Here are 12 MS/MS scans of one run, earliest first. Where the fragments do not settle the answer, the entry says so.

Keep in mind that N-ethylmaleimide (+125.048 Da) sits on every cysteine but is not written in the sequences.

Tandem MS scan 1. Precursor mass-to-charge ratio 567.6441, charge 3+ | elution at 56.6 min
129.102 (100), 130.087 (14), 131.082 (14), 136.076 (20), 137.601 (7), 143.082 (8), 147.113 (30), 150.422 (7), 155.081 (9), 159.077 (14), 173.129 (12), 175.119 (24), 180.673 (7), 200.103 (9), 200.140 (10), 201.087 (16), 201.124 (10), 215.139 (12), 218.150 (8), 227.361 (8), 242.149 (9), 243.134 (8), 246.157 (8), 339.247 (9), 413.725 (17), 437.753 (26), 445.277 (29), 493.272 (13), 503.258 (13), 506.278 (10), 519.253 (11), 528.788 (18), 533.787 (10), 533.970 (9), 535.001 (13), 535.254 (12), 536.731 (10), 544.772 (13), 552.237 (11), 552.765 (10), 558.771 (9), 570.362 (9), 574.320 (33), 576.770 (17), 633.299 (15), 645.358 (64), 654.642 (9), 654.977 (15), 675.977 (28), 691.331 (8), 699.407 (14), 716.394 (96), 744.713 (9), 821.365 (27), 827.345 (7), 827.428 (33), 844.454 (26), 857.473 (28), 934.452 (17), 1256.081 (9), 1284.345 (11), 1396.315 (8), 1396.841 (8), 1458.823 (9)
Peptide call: KKAELESAQAAQ[Deamidated]AQVK [fairly high]
Modified residues: deamidation on Q12 | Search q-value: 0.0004 | Protein: N(Alpha)-acetyltransferase 15/16, isoform A (Naa15-16, Q9VWI2) | Species: Drosophila melanogaster | Measured neutral mass: 1699.910 Da
Matched peaks:
- 147.113: y1 +K
- 445.277: y4 +AQV
- 574.320: y5 +Q[Deamidated]
- 645.358: y6 +A
- 716.394: y7 +A
- 844.454: y8 +Q
- 129.102: b2^2+ +KK
- 570.362: b5 +AEL
- 699.407: b6 +E
- 857.473: b8 +SA
- 493.272: b9^2+ +Q
- 528.788: b10^2+ +A
- 130.087: y1-NH3
- 827.428: y8-NH3
- 131.082: internal SA-CO
- 143.082: internal AA
- 159.077: internal SA
- 200.103: internal AQ
- 200.140: internal KA
- 201.087: internal AE
- 215.139: internal EL-CO
- 243.134: internal EL

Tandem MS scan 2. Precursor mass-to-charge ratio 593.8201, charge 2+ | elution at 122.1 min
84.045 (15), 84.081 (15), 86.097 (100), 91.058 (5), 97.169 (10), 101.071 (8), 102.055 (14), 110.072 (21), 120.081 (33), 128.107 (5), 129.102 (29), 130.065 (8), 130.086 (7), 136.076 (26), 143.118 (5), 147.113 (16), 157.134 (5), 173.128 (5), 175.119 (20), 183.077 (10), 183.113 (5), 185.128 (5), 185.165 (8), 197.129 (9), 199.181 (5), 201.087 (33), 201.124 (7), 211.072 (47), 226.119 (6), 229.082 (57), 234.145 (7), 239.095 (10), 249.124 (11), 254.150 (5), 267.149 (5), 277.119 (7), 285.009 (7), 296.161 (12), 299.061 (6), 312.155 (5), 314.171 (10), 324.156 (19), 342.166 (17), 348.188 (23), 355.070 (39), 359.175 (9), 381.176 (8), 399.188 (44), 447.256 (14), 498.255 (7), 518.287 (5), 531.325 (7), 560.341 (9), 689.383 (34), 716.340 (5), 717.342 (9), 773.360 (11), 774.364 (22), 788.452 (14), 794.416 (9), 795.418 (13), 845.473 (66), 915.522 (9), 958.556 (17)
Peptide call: [Delta:H(2)C(2)]-DSLGVEIVNSK [fairly high]
Modified residues: an acetaldehyde adduct on the N-terminus | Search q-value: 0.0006 | Protein: Adenylyl cyclase-associated protein (capt, Q9VPX6) | Species: Drosophila melanogaster | Measured neutral mass: 1185.626 Da
Matched peaks:
- 147.113: y1 +K
- 234.145: y2 +S
- 348.188: y3 +N
- 447.256: y4 +V
- 560.341: y5 +I
- 689.383: y6 +E
- 788.452: y7 +V
- 845.473: y8 +G
- 958.556: y9 +L
- 229.082: b2 +[Delta:H(2)C(2)]-DS
- 342.166: b3 +L
- 399.188: b4 +G
- 498.255: b5 +V
- 129.102: y1-H2O
- 130.086: y1-NH3
- 211.072: b2-H2O
- 324.156: b3-H2O
- 381.176: b4-H2O
- 201.087: a2
- 314.171: a3
- 173.128: internal SL-CO
- 183.113: internal SL-H2O
- 201.124: internal SL
- 84.045: imm(E-H2O)
- 84.081: imm(K-NH3)
- 86.097: imm(L/I)
- 102.055: imm(E)

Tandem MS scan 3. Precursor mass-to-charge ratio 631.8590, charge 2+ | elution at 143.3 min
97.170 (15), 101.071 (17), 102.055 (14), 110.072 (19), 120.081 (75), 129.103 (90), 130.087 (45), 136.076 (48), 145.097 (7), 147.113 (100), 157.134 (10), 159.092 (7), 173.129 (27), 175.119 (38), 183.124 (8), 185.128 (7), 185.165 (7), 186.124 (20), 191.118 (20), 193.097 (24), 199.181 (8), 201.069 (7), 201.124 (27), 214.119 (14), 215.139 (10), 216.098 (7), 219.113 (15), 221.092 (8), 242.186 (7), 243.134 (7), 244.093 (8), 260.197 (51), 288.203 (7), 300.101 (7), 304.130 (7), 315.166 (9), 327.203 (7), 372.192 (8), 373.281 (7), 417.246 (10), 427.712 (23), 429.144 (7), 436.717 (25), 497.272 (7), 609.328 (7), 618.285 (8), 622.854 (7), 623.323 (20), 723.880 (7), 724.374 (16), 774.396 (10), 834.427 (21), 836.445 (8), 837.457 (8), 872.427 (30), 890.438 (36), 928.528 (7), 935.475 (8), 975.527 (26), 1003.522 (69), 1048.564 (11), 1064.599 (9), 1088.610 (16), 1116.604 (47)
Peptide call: [Delta:H(2)C(2)]-RYENLTSIIK [very low]
Measured neutral mass: 1261.703 Da
Matched peaks:
- 147.113: y1 +K
- 260.197: y2 +I
- 373.281: y3 +I
- 183.124: b1 +[Delta:H(2)C(2)]-R
- 890.438: b7
- 1003.522: b8 +I
- 1116.604: b9 +I
- 129.103: y1-H2O
- 130.087: y1-NH3
- 242.186: y2-H2O
- 872.427: b7-H2O
- 436.717: b7-H2O^2+
- 975.527: a8
- 1088.610: a9
- 622.854: precursor-H2O^2+
- 102.055: imm(E)
- 136.076: imm(Y)

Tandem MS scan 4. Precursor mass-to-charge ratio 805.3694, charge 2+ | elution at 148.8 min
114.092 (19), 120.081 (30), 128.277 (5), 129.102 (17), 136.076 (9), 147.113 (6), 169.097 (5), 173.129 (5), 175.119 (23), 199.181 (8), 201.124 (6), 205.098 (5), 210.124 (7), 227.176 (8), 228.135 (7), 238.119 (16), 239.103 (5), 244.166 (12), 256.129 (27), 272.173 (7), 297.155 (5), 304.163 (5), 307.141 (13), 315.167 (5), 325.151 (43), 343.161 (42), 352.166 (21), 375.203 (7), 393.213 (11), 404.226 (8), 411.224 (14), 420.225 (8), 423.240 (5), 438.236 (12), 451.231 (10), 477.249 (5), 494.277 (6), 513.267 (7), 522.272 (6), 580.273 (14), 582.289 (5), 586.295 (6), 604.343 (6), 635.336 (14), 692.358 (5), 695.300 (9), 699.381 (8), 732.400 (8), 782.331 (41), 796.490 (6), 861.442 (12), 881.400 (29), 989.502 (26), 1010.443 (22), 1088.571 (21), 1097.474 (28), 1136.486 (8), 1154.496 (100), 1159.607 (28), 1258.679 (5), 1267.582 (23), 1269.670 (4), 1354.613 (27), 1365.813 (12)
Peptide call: [Acetyl]-VNSLGSEVSDEFER [fairly high]
Modified residues: acetylation on the N-terminus | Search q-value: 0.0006 | Protein: Trifunctional enzyme subunit alpha, mitochondrial (Mtpalpha, Q9V397) | Species: Drosophila melanogaster | Measured neutral mass: 1608.724 Da
Matched peaks:
- 175.119: y1 +R
- 304.163: y2 +E
- 451.231: y3 +F
- 580.273: y4 +E
- 695.300: y5 +D
- 782.331: y6 +S
- 881.400: y7 +V
- 1010.443: y8 +E
- 1097.474: y9 +S
- 1154.496: y10 +G
- 1267.582: y11 +L
- 1354.613: y12 +S
- 256.129: b2 +[Acetyl]-VN
- 343.161: b3 +S
- 513.267: b5 +LG
- 1136.486: y10-H2O
- 238.119: b2-H2O
- 239.103: b2-NH3
- 325.151: b3-H2O
- 438.236: b4-H2O
- 582.289: b6-H2O
- 114.092: a1
- 228.135: a2
- 315.167: a3
- 173.129: internal SL-CO
- 201.124: internal SL
- 120.081: imm(F)

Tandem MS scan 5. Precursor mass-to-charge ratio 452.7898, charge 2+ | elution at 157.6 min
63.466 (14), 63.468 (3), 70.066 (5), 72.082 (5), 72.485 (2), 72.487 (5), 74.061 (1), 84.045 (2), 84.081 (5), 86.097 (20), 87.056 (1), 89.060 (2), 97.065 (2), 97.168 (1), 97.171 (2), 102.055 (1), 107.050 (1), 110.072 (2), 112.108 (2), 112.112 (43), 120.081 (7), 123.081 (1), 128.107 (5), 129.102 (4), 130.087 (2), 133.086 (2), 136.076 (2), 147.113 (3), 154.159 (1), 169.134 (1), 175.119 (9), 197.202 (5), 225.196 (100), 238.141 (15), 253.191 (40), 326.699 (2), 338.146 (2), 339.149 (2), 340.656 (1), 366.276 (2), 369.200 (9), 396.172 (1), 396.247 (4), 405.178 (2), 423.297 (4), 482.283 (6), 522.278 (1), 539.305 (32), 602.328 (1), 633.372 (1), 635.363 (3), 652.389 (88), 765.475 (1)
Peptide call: [Delta:H(2)C(2)]-LILGIGHR [medium]
Measured neutral mass: 903.565 Da
Matched peaks:
- 175.119: y1 +R
- 369.200: y3 +GH
- 482.283: y4 +I
- 539.305: y5 +G
- 652.389: y6 +L
- 326.699: y6^2+
- 765.475: y7 +I
- 253.191: b2 +[Delta:H(2)C(2)]-LI
- 366.276: b3 +L
- 423.297: b4 +G
- 522.278: y5-NH3
- 635.363: y6-NH3
- 112.112: a1
- 225.196: a2
- 86.097: imm(L/I)
- 110.072: imm(H)

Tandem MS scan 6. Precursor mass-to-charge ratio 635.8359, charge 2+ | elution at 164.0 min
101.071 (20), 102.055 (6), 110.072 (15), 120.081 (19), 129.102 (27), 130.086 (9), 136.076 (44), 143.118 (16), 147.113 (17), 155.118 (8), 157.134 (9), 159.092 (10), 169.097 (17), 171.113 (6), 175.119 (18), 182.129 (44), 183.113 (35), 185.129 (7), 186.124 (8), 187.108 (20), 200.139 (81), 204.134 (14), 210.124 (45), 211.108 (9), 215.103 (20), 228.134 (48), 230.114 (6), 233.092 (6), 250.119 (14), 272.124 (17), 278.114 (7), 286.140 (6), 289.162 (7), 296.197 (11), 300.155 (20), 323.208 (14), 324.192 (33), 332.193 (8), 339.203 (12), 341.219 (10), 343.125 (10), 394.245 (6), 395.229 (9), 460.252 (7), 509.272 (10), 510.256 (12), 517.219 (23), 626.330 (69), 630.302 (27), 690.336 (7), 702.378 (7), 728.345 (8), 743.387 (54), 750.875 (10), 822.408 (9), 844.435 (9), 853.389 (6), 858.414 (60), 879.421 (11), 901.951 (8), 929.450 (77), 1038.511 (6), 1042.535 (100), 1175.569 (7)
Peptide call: QVIADLLCNR picked at isotope +1 [high]
Modified residues: only the fixed ones | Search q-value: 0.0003 | Protein: DNA polymerase delta catalytic subunit (PolD1, P54358) | Species: Drosophila melanogaster | Measured neutral mass: 1269.657 Da (M+1 peak)
Matched peaks:
- 175.119: y1 +R
- 289.162: y2 +N
- 517.219: y3 +C
- 630.302: y4 +L
- 743.387: y5 +L
- 858.414: y6 +D
- 929.450: y7 +A
- 1042.535: y8 +I
- 228.134: b2 +QV
- 341.219: b3 +I
- 210.124: b2-H2O
- 211.108: b2-NH3
- 323.208: b3-H2O
- 324.192: b3-NH3
- 394.245: b4-H2O
- 395.229: b4-NH3
- 509.272: b5-H2O
- 510.256: b5-NH3
- 101.071: a1
- 200.139: a2
- 626.330: precursor-H2O^2+
- 157.134: internal IA-CO
- 185.129: internal IA
- 300.155: internal IAD

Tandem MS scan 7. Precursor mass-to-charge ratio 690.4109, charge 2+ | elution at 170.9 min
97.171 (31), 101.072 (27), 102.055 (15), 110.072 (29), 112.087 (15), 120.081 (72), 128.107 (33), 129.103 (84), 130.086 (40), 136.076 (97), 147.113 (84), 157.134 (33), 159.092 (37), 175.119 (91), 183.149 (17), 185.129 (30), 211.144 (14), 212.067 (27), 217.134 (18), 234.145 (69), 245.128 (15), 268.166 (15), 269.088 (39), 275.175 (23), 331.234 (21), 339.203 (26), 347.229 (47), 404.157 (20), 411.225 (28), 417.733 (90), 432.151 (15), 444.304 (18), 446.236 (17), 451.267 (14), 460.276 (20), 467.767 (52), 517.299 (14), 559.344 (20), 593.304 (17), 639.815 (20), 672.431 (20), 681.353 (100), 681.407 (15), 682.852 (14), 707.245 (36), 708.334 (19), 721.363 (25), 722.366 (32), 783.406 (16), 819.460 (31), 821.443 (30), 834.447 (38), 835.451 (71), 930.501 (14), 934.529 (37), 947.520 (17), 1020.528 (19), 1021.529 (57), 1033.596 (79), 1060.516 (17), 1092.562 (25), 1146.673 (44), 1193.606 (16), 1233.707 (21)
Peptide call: [Delta:H(2)C(2)]-NWRPQILVLSK [very low]
Measured neutral mass: 1378.807 Da
Matched peaks:
- 147.113: y1 +K
- 234.145: y2 +S
- 347.229: y3 +L
- 821.443: b6
- 411.225: b6^2+
- 934.529: b7 +L
- 467.767: b7^2+
- 1033.596: b8 +V
- 517.299: b8^2+
- 1146.673: b9 +L
- 1233.707: b10 +S
- 129.103: y1-H2O
- 130.086: y1-NH3
- 681.407: precursor-H2O^2+
- 339.203: internal PQI
- 101.072: imm(Q)
- 112.087: imm(R-NH3)
- 159.092: imm(W)

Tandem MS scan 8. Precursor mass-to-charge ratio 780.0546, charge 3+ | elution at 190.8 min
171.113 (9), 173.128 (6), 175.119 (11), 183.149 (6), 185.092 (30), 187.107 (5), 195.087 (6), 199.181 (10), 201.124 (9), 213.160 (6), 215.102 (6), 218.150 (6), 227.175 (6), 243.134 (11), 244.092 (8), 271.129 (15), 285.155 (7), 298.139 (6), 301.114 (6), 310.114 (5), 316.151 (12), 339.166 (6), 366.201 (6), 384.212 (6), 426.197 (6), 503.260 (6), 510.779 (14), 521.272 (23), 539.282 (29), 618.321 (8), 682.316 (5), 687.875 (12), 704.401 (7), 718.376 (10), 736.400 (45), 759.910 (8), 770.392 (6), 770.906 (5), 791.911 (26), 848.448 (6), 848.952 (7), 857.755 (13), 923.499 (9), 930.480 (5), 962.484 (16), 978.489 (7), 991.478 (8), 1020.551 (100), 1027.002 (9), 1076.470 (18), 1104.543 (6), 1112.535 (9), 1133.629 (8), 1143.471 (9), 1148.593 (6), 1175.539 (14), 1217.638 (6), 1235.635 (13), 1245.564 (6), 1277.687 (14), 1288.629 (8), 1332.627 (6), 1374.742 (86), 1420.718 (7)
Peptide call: LGNECIFSLSGLDEKQM[Oxidation]LAK picked at isotope +1 [high]
Modified residues: oxidation on M17 | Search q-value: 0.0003 | Protein: Toutatis, isoform E (tou, A8DYA3) | Species: Drosophila melanogaster | Measured neutral mass: 2337.142 Da (M+1 peak)
Matched peaks:
- 218.150: y2 +AK
- 978.489: y8
- 1148.593: y10 +GL
- 1235.635: y11 +S
- 618.321: y11^2+
- 718.376: y13^2+ +SL
- 791.911: y14^2+ +F
- 848.448: y15^2+ +I
- 962.484: y16^2+ +C
- 1027.002: y17^2+ +E
- 1112.535: y19^2+ +GN
- 171.113: b2 +LG
- 285.155: b3 +N
- 201.124: y2-NH3
- 759.910: y14-CH4SO^2+
- 930.480: y16-CH4SO^2+
- 848.952: y15^2+ iso1

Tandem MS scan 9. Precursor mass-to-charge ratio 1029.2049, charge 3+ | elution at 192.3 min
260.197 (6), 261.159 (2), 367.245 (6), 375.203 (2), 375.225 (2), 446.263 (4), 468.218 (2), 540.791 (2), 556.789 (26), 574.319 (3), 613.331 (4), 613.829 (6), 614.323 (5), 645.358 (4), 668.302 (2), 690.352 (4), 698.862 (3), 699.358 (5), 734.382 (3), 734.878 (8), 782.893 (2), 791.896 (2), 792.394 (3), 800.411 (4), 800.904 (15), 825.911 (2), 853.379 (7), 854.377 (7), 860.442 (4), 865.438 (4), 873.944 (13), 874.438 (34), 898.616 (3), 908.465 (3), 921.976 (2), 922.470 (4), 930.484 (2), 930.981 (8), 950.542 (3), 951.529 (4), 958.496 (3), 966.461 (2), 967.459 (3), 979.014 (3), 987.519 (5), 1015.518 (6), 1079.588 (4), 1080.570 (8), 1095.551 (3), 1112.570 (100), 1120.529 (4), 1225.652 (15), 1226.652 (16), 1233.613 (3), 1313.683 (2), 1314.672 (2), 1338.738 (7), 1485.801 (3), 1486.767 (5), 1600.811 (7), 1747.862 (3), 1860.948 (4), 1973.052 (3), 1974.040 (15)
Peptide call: RPIPQ[Deamidated]TASVEFSTANFLLPGGQQAQADLK [medium]; or RPIPQTASVEFSTAN[Deamidated]FLLPGGQQAQADLK [very low]
Localization is not certain.
Measured neutral mass: 3084.593 Da
Matched peaks for the leading candidate:
- 260.197: y2 +LK
- 375.225: y3 +D
- 446.263: y4 +A
- 574.319: y5 +Q
- 645.358: y6 +A
- 958.496: y9 +GQQ
- 1015.518: y10 +G
- 1112.570: y11 +P
- 556.789: y11^2+
- 1225.652: y12 +L
- 613.331: y12^2+
- 1338.738: y13 +L
- 1485.801: y14 +F
- 367.245: b3 +RPI
- 951.529: b9
- 1080.570: b10 +E
- 540.791: b10^2+
- 614.323: b11^2+ +F
- 1314.672: b12 +S
- 1486.767: b14 +TA
- 1600.811: b15 +N
- 800.904: b15^2+
- 1747.862: b16 +F
- 874.438: b16^2+
- 1860.948: b17 +L
- 930.981: b17^2+
- 1974.040: b18 +L
- 987.519: b18^2+
- 1095.551: y11-NH3
- 699.358: b13-H2O^2+
- 734.878: b14-H2O^2+
- 791.896: b15-H2O^2+
- 792.394: b15-NH3^2+
- 865.438: b16-H2O^2+
- 921.976: b17-H2O^2+
- 922.470: b17-NH3^2+
- 979.014: b18-NH3^2+
- 261.159: internal FL
- 375.203: internal NFL
- 468.218: internal PGGQQ
- 1226.652: y12 iso1

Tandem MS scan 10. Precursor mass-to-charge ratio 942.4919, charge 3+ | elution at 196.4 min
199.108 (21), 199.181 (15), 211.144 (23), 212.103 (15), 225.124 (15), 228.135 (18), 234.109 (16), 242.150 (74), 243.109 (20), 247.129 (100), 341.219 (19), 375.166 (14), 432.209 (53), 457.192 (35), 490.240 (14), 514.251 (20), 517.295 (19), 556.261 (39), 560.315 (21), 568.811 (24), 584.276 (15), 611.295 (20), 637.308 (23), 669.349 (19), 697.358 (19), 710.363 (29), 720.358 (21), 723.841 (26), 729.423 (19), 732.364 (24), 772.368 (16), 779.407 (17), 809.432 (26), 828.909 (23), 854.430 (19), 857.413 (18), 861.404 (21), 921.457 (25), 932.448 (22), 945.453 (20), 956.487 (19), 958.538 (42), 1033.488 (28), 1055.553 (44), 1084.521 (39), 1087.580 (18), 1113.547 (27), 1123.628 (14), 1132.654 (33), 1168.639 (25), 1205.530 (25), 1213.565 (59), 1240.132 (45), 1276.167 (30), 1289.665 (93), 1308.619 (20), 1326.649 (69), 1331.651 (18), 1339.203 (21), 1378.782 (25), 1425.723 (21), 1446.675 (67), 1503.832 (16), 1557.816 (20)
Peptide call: IQVQKDFVEEDDPLLVVHPNYVVE picked at isotope +1 [fairly high]
Modified residues: none | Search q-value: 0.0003 | Protein: DNA replication licensing factor Mcm6 (Mcm6, Q9V461) | Species: Drosophila melanogaster | Measured neutral mass: 2824.454 Da (M+1 peak)
Matched peaks:
- 247.129: y2 +VE
- 720.358: y6
- 857.413: y7 +H
- 956.487: y8 +V
- 1055.553: y9 +V
- 1168.639: y10 +L
- 1378.782: y12 +PL
- 242.150: b2 +IQ
- 341.219: b3 +V
- 958.538: b8
- 1087.580: b9 +E
- 1331.651: b11 +ED
- 1446.675: b12 +D
- 723.841: b12^2+
- 772.368: b13^2+ +P
- 828.909: b14^2+ +L
- 1240.132: b21^2+
- 1289.665: b22^2+ +V
- 1339.203: b23^2+ +V
- 225.124: b2-NH3
- 211.144: internal PL
- 212.103: internal PN
- 228.135: internal QV
- 375.166: internal PNY

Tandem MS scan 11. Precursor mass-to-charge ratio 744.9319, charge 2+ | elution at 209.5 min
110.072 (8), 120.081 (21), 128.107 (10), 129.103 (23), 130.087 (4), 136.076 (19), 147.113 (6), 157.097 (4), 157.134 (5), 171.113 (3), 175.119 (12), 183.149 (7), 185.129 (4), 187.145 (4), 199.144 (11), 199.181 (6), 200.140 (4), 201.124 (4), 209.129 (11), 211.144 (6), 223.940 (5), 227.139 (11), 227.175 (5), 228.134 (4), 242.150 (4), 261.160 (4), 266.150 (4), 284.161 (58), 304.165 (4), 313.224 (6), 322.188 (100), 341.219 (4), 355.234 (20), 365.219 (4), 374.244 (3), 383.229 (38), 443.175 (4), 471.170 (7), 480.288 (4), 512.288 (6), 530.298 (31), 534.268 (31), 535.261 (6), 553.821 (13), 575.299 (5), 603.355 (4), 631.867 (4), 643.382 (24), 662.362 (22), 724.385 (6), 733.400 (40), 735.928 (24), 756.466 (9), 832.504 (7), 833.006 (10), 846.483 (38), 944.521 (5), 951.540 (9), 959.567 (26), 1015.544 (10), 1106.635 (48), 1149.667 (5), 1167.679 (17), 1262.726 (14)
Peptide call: [Acetyl]-LAGVFLLAKPDFR [medium]
Measured neutral mass: 1487.849 Da
Matched peaks:
- 175.119: y1 +R
- 322.188: y2 +F
- 534.268: y4 +PD
- 662.362: y5 +K
- 733.400: y6 +A
- 846.483: y7 +L
- 959.567: y8 +L
- 480.288: y8^2+
- 1106.635: y9 +F
- 553.821: y9^2+
- 603.355: y10^2+ +V
- 1262.726: y11 +G
- 631.867: y11^2+
- 227.139: b2 +[Acetyl]-LA
- 284.161: b3 +G
- 383.229: b4 +V
- 530.298: b5 +F
- 643.382: b6 +L
- 756.466: b7 +L
- 1167.679: b11
- 209.129: b2-H2O
- 266.150: b3-H2O
- 365.219: b4-H2O
- 512.288: b5-H2O
- 1149.667: b11-H2O
- 128.107: a1
- 199.144: a2
- 355.234: a4
- 735.928: precursor-H2O^2+
- 129.103: internal GV-CO
- 157.097: internal GV
- 157.134: internal LA-CO
- 185.129: internal LA
- 199.181: internal LL-CO
- 200.140: internal AK
- 227.175: internal LL
- 228.134: internal AGV
- 261.160: internal FL
- 304.165: internal GVF
- 313.224: internal LAK
- 374.244: internal FLL
- 120.081: imm(F)

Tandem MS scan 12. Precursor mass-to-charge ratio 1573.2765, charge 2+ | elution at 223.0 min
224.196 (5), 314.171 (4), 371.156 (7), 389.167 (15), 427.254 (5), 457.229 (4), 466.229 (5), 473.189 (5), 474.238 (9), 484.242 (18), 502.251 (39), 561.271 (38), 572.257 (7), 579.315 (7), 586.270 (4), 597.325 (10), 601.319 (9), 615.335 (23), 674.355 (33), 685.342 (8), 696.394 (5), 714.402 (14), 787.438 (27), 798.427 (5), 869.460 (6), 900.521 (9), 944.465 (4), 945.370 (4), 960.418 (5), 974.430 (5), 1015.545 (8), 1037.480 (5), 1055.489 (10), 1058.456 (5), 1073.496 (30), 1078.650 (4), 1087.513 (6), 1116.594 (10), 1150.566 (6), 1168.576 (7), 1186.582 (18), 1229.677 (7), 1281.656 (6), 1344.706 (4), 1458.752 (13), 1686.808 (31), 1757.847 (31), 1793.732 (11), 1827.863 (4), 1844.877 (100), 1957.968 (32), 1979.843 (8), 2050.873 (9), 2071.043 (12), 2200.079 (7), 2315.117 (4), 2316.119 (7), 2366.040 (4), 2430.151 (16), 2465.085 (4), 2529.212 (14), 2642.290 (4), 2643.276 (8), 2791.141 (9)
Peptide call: STEALIVDDELISACNDLTDIIISCVK picked at isotope +2 [high]
Modified residues: only the fixed ones | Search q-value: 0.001 | Protein: Nucleoporin Nup188 (Nup188, A0A0B4K859) | Species: Drosophila melanogaster | Measured neutral mass: 3144.538 Da (M+2 peak)
Matched peaks:
- 474.238: y3 +CVK
- 561.271: y4 +S
- 674.355: y5 +I
- 787.438: y6 +I
- 900.521: y7 +I
- 1015.545: y8 +D
- 1116.594: y9 +T
- 1229.677: y10 +L
- 1344.706: y11 +D
- 1458.752: y12 +N
- 1686.808: y13 +C
- 1757.847: y14 +A
- 1844.877: y15 +S
- 1957.968: y16 +I
- 2071.043: y17 +L
- 2200.079: y18 +E
- 2315.117: y19 +D
- 2430.151: y20 +D
- 2529.212: y21 +V
- 2642.290: y22 +I
- 389.167: b4
- 502.251: b5 +L
- 615.335: b6 +I
- 714.402: b7 +V
- 944.465: b9 +DD
- 1073.496: b10 +E
- 1186.582: b11 +L
- 1827.863: y15-NH3
- 371.156: b4-H2O
- 484.242: b5-H2O
- 597.325: b6-H2O
- 696.394: b7-H2O
- 1055.489: b10-H2O
- 1168.576: b11-H2O
- 1281.656: b12-H2O
- 314.171: internal EAL
- 427.254: internal EALI
- 473.189: internal DDEL
- 2316.119: y19 iso1
- 2643.276: y22 iso1

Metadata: Sample from Drosophila melanogaster. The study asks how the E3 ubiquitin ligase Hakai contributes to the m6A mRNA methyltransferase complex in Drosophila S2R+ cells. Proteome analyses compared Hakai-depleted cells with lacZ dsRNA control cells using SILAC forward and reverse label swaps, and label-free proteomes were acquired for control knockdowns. Conditions of this sample: strain: S2R+; material: cells; genotype: control knockdown (lacZ dsRNA). Proteins were digested with trypsin. Spectra were acquired by HCD fragmentation; the instrument was Q Exactive Plus.